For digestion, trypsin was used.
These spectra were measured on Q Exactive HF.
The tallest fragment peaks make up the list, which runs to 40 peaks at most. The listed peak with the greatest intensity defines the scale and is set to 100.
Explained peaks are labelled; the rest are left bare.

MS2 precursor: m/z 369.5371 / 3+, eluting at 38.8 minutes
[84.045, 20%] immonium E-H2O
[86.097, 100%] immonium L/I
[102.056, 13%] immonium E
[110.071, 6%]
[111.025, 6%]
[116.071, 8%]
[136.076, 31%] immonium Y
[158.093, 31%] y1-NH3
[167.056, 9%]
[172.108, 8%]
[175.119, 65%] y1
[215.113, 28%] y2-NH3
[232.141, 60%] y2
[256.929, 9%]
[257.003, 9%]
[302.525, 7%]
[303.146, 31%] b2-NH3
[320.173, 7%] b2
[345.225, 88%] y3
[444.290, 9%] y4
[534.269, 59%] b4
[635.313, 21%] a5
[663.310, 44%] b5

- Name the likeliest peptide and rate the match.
  YRVDEVIGR, probability 99%

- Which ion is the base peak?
  m/z: 86.097 | Ion: immonium L/I | Description: the immonium ion of leucine or isoleucine